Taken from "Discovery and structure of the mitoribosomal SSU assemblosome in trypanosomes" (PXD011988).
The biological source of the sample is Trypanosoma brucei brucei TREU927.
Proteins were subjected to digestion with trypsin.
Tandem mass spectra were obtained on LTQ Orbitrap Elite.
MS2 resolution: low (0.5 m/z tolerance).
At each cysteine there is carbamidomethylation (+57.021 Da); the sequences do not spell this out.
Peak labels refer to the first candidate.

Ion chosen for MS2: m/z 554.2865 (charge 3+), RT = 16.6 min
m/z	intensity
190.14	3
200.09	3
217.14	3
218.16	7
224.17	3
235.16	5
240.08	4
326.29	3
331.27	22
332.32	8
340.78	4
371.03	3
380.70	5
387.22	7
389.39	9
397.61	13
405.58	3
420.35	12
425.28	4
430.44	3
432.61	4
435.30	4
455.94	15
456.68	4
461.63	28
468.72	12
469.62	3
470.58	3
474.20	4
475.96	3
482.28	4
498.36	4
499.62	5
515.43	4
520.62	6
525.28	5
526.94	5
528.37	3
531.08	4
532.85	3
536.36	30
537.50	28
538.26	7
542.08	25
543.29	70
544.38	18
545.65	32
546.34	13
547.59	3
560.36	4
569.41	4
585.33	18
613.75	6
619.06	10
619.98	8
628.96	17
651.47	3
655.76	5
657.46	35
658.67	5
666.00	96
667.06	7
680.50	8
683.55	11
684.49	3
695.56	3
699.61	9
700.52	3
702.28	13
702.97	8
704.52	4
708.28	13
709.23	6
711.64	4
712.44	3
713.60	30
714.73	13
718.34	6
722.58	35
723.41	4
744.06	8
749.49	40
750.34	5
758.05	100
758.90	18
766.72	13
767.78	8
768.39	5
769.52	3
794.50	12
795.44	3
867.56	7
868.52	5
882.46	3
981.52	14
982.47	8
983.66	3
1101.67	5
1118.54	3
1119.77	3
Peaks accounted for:
mz,ion
331.27,y3 +IAK
543.29,y5 +PD
680.50,y6 +H
794.50,y7 +N
397.61,y7++
461.63,y12+++
749.49,y13++ +D
435.30,b3 +YDR
768.39,b6 +LYG
867.56,b7 +V
981.52,b8 +N
1118.54,b9 +H
666.00,b11++ +PD
722.58,b12++ +I
758.05,b13++ +A
713.60,b12-H2O++
544.38,y5 isotope
769.52,b6 isotope
795.44,y7 isotope
868.52,b7 isotope
982.47,b8 isotope
Match: YDRLYGVNHPDIAK
Reliability: 99%
Mods: none
Chemical formula: C75H113N21O22
Monoisotopic mass: 1659.8369 Da
Mass error: +0.5 ppm
Bonds covered: 10 of 13
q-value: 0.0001
Source protein: Pentacotripeptide-repeat region of PRORP domain-containing protein (Tb03.5L5.360, Q580V1)
Taxon: Trypanosoma brucei